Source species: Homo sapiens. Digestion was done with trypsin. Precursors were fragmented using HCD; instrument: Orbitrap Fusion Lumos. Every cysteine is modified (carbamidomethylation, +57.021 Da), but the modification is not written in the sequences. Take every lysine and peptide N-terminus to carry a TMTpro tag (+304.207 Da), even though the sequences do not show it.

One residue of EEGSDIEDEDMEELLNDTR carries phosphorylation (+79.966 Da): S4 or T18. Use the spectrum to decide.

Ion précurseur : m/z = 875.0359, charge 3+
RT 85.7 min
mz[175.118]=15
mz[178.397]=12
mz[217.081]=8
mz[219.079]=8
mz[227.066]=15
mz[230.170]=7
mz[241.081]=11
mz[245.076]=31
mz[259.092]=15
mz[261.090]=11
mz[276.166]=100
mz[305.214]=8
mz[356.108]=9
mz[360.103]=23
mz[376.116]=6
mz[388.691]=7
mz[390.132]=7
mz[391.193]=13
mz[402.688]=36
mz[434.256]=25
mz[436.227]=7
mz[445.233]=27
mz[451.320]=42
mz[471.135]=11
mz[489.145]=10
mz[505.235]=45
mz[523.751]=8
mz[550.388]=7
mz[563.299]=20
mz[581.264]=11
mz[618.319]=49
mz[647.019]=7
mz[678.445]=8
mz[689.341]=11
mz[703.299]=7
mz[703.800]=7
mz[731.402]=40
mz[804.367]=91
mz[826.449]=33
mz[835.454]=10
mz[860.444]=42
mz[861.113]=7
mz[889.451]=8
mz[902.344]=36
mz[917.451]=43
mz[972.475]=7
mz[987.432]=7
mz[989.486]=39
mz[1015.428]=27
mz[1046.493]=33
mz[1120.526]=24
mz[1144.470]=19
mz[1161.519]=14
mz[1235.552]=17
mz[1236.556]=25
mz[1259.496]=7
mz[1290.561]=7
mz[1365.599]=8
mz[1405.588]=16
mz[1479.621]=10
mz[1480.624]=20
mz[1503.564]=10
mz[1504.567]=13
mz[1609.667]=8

S4 is the modified position, so the peptide reads EEGS[+79.9663]DIEDEDMEELLNDTR. Putting the modification on S4 matches y(2) at 276.166, y(4) at 505.235 and y(5) at 618.319; putting it on T18 does not.

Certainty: 0.99
Annotation: 175.118 is y(1), 217.081 is internal DT, 227.066 is internal ED-H2O, 241.081 is internal EE-H2O, 245.076 is internal ED, 259.092 is internal EE, 261.090 is internal ME, 276.166 is y(2), 305.214 is intact tag, 360.103 is internal DED, 376.116 is internal EDM, 390.132 is internal MEE, 391.193 is y(3), 434.256 is b(1), 489.145 is internal EDED, 505.235 is y(4), 563.299 is b(2), 618.319 is y(5), 689.341 is b(4)-H3PO4, 731.402 is y(6), 804.367 is b(5)-H3PO4, 860.444 is y(7), 902.344 is b(5), 917.451 is b(6)-H3PO4, 987.432 is a(6), 989.486 is y(8), 1015.428 is b(6), 1046.493 is b(7)-H3PO4, 1120.526 is y(9), 1144.470 is b(7), 1161.519 is b(8)-H3PO4, 1235.552 is y(10), 1236.556 is y(10) iso1, 1259.496 is b(8), 1290.561 is b(9)-H3PO4, 1405.588 is b(10)-H3PO4, 1479.621 is y(12), 1503.564 is b(10), 1504.567 is b(10) iso1